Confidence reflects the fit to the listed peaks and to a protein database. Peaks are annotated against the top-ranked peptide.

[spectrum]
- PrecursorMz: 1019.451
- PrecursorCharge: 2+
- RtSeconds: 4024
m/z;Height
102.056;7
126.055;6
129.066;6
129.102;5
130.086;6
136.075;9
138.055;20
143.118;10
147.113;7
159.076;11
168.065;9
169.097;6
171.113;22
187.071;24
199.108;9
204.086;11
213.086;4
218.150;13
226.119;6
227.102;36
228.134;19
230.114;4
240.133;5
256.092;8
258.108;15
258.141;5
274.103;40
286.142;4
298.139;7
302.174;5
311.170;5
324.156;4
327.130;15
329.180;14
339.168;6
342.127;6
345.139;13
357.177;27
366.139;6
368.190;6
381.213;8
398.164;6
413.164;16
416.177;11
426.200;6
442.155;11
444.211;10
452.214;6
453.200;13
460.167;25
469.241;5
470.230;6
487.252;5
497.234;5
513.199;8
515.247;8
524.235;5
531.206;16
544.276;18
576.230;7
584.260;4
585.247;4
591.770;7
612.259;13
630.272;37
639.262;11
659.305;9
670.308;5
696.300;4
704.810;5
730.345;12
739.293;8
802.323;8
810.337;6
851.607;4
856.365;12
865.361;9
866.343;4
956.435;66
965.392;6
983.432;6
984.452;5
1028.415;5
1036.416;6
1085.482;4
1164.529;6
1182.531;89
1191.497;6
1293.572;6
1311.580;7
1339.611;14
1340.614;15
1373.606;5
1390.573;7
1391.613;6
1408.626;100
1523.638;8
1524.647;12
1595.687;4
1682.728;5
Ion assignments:
  147.113 y(1) +K
  218.150 y(2) +A
  381.213 y(3) +Y
  544.276 y(4) +Y
  659.305 y(5) +D
  730.345 y(6) +A
  956.435 y(8) +PE
  1085.482 y(9) +E
  1182.531 y(10) +P
  591.770 y(10)²⁺
  1311.580 y(11) +E
  1408.626 y(12) +P
  704.810 y(12)²⁺
  1523.638 y(13) +D
  171.113 b(2) +VA
  228.134 b(3) +G
  357.177 b(4) +E
  444.211 b(5) +S
  515.247 b(6) +A
  630.272 b(7) +D
  856.365 b(9) +PE
  129.102 y(1)-H2O
  130.086 y(1)-NH3
  1164.529 y(10)-H2O
  1293.572 y(11)-H2O
  1391.613 y(12)-NH3
  696.300 y(12)-NH3²⁺
  339.168 b(4)-H2O
  426.200 b(5)-H2O
  497.234 b(6)-H2O
  612.259 b(7)-H2O
  143.118 a(2)
  329.180 a(4)
  487.252 a(6)
  129.066 int(AG)
  159.076 int(SA)
  187.071 int(GE)
  199.108 int(PE-CO)
  213.086 int(DP)
  227.102 int(PE)
  256.092 int(GES-H2O)
  258.108 int(AGE)
  274.103 int(GES)
  298.139 int(PEA)
  324.156 int(PEP)
  342.127 int(DPE)
  345.139 int(AGES)
  413.164 int(ADPE)
  453.200 int(PEPE)
  513.199 int(ADYY)
  524.235 int(PEPEA)
  576.230 int(PEADY)
  639.262 int(PEPEAD)
  739.293 int(PEADYY)
  102.056 imm(E)
  136.075 imm(Y)
  1524.647 y(13)+i
Peptide candidates:
1) VAGESADPEPEPEADYYAK, 99%
Calculated mass: 2036.8851 Da | Intensity explained: 73% | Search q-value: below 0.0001 | Protein match: Transforming growth factor beta-1 proprotein (Tgfb1, P04202) | Location: 88-106 | Organism: Mus musculus | Neutral mass: 2036.887 Da

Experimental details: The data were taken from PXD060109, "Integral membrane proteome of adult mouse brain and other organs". Taxon: Mus musculus. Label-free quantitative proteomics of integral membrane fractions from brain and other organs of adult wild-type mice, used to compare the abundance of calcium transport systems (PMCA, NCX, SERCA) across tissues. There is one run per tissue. Sample conditions: genotype: wild type; material: spleen; extract: integral membrane fraction (carbonate-extracted); time: adult. Cleaved with trypsin.